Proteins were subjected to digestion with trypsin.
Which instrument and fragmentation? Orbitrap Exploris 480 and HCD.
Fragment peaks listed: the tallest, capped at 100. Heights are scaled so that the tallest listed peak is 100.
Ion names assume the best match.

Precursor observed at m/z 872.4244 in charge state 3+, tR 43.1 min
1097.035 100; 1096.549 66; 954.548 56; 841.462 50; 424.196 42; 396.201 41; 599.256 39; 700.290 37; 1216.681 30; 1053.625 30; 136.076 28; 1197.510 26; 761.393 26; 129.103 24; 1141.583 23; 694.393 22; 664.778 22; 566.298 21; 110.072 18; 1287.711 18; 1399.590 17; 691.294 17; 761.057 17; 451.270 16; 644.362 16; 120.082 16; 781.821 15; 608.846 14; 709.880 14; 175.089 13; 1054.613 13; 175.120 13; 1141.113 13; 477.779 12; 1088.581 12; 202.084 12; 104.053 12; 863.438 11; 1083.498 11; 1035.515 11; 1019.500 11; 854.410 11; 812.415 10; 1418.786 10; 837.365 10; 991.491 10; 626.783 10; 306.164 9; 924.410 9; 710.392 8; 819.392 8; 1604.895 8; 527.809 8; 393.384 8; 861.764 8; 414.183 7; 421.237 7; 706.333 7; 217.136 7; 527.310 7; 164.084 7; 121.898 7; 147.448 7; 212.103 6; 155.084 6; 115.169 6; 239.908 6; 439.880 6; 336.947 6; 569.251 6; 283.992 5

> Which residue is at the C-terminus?
R (arginine).

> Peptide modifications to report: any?
No, nothing to report.

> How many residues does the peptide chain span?
The peptide is 25 residues long.

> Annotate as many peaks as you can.
104.053 immonium M, 110.072 immonium H, 120.082 immonium F, 136.076 immonium Y, 155.084 int(PG), 175.120 y1, 212.103 b3-H2O, 396.201 a5, 414.183 int(PGGAM), 421.237 y6++, 424.196 b5, 451.270 y3, 477.779 y7++, 527.310 y8++, 527.809 y8++ iso1, 566.298 y4, 599.256 b14++, 608.846 y9++, 644.362 y10++, 664.778 b15++, 691.294 b16-H2O++, 694.393 y5, 700.290 b16++, 706.333 b9, 709.880 y11++, 781.821 b17++, 837.365 b10, 841.462 y6, 924.410 b11, 954.548 y7, 1019.500 y18++, 1053.625 y8, 1096.549 y20++, 1197.510 b14, 1216.681 y9, 1287.711 y10, 1399.590 b16, 1418.786 y11

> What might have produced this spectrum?
* AASGHPGGAMSSADMAYVLFKDYLR: very strong, 99%

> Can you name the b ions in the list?
b5, b9, b10, b11, b14, b15, b16 and b17.

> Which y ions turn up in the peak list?
y1, y3, y4, y5, y6, y7, y8, y9, y10, y11, y18 and y20.